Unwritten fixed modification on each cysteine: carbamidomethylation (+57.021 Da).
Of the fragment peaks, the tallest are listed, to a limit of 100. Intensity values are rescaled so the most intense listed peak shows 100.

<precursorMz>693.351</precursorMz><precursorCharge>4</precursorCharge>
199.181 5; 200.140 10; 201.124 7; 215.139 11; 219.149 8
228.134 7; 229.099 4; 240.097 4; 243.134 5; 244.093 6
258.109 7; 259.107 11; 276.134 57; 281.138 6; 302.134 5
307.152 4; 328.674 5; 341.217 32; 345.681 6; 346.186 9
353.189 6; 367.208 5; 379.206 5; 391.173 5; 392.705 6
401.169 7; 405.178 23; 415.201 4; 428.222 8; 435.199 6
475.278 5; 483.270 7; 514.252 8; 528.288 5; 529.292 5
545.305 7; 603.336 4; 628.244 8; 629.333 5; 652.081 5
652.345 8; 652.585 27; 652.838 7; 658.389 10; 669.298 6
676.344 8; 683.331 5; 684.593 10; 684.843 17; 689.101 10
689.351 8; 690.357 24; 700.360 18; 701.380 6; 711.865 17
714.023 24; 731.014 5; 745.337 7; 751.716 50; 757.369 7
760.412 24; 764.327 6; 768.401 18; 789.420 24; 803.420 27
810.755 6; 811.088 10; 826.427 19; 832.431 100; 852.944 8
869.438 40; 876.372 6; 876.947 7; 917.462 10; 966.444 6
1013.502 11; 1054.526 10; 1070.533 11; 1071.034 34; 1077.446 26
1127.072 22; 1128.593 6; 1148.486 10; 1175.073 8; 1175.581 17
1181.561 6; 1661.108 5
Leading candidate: FQEILNCLFQNREEIRQEYLK
How sure: fairly high
Runners-up: none
Mods: only the fixed ones; Monoisotopic mass: 2769.3908 Da; Share of listed intensity explained: 38%; Protein: Kinesin-like protein KIF18A (KIF18A, Q8NI77); Location: 422-442; Precursor neutral mass: 2769.375 Da
Interpreted peaks: 259.107 b2-17; 276.134 b2; 341.217 internal ILN; 405.178 b3; 475.278 y7^2; 689.101 precursor-17^4; 689.351 precursor-17^4 13C; 714.023 y16^3; 751.716 y17^3; 789.420 y18^3; 803.420 y12^2; 832.431 y19^3; 876.947 y13^2; 1013.502 y15^2; 1070.533 y16^2; 1127.072 y17^2

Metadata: The sample was prepared from Homo sapiens. Conditions of this sample: strain: U2OS; treatment: hydroxyurea; time: 24 h; extract: His10-SUMO-2 conjugate purification (denaturing). Cleaved with trypsin. Fragmented by HCD.